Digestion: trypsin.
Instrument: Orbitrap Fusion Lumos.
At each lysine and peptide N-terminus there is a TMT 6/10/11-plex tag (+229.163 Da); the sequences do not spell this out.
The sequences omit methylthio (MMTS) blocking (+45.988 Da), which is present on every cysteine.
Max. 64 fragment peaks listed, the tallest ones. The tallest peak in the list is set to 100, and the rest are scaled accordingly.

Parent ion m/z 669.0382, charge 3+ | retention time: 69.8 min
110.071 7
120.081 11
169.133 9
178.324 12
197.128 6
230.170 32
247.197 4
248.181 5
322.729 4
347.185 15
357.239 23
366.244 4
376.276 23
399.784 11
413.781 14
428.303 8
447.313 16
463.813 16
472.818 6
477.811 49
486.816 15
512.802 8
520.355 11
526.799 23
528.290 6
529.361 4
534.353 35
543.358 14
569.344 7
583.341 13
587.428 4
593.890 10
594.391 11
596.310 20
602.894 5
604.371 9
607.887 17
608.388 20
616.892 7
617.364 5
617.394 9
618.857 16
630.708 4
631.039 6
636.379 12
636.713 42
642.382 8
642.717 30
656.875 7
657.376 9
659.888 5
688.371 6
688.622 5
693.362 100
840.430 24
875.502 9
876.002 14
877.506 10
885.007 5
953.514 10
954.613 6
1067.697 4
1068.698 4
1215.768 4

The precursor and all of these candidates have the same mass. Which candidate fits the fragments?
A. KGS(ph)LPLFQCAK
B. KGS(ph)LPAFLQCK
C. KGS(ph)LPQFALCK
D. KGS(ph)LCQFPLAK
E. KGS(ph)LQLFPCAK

E fits best.

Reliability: 99%
Peak labels: {"imm F": 120.081, "tag ion": 230.170, "b2++": 322.729, "y4++": 347.185, "b3-H3PO4++": 357.239, "y1": 376.276, "b4-H3PO4++": 413.781, "y2": 447.313, "b5-H3PO4++": 477.811, "b5++": 526.799, "b6-H3PO4++": 534.353, "b6++": 583.341, "b1": 587.428, "y3": 596.310, "b7-H3PO4++": 607.887, "b7-H3PO4++ M+1": 608.388, "precursor-H3PO4+++": 636.379, "b7++": 656.875, "b7++ M+1": 657.376, "y4": 693.362, "y5": 840.430, "y6": 953.514, "b5-H3PO4": 954.613, "b6-H3PO4": 1067.697, "b6-H3PO4 M+1": 1068.698}